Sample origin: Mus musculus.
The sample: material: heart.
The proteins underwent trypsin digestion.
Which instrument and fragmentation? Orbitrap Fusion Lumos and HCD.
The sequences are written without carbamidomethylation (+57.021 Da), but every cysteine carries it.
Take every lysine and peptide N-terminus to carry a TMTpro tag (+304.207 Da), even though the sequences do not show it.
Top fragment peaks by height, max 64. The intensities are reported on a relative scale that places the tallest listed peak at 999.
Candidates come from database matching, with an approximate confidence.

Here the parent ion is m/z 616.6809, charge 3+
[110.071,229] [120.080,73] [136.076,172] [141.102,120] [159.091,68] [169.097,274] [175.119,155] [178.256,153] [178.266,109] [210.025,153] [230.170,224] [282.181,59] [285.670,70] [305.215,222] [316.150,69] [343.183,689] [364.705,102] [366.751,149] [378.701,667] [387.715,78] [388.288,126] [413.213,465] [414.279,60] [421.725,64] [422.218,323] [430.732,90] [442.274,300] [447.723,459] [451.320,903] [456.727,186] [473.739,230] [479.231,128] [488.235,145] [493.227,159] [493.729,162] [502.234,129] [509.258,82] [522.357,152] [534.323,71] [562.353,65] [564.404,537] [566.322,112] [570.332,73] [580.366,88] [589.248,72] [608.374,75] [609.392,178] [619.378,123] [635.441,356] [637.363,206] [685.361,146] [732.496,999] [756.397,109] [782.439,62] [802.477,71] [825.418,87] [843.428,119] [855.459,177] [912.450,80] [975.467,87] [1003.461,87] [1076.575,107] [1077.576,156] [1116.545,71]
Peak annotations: 110.071: imm(H); 141.102: PA-CO internal; 169.097: PA internal; 282.181: LPA internal; 285.670: b2++; 305.215: cleaved tag; 343.183: b3++; 366.751: y4++; 378.701: b4++; 413.213: b5-H2O++; 414.279: a1; 422.218: b5++; 442.274: b1; 451.320: y1; 493.227: b6-H2O++; 493.729: b6-H2O++ iso1; 502.234: b6++; 564.404: y2; 570.332: b2; 635.441: y3; 685.361: b3; 732.496: y4; 756.397: b4; 825.418: b5-H2O; 843.428: b5; 975.467: a6; 1003.461: b6; 1116.545: b7
Potential peptides:
- HQDASCLPALK (prob. 0.99)
Molecular formula: C68[13C]14H136N18[15N]4O23S
Calculated monoisotopic mass: 1847.0220 Da
Share of listed intensity explained: 62%
Bond coverage: 10 of 10
Source protein: Presequence protease, mitochondrial (Pitrm1, Q8K411)
Position in protein: 551-561